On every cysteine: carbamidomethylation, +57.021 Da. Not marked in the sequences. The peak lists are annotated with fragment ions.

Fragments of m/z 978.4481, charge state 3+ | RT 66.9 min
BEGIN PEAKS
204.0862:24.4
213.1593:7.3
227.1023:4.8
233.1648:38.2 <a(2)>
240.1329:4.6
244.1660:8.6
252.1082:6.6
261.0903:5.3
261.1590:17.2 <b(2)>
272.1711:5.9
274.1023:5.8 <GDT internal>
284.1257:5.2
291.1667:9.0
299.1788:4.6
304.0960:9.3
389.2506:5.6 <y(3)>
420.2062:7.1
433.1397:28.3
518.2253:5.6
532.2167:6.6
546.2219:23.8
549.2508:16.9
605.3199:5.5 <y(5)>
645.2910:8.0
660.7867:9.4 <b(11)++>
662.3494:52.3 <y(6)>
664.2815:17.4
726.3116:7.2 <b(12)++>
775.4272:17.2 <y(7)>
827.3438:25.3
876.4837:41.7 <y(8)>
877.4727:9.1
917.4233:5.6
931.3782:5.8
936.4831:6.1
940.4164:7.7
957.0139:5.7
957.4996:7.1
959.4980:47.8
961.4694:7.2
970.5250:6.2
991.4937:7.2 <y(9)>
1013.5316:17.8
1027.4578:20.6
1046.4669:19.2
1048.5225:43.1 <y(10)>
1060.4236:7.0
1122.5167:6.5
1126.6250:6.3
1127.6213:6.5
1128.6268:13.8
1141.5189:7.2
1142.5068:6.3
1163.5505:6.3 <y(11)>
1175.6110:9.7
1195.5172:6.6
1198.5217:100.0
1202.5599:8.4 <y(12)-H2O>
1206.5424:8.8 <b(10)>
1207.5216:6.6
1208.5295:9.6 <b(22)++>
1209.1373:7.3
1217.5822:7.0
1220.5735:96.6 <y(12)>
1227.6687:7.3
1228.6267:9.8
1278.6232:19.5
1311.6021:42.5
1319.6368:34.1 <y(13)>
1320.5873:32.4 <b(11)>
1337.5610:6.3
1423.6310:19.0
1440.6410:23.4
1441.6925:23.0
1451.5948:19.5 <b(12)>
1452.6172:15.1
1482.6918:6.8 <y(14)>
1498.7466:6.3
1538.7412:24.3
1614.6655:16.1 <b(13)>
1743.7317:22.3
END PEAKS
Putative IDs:
1. IFEEGDTREENMYVGDGDTLGSELTR - probable
Modified residues: none
Molecular formula: C122H189N33O49S
Calculated monoisotopic mass: 2932.3033 Da
Error: +6.5 ppm
Intensity explained: 38%
Bond coverage: 15 of 25
Organism: Dreissena polymorpha
Observed mass: 2932.322 Da
Order taken from the database: I1-F2, E3-E10, L24-R26

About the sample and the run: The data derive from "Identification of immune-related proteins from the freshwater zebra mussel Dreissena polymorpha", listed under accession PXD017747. Origin (species): Dreissena polymorpha. Protease for the digest: trypsin. Measurements were performed with Q Exactive HF as the instrument.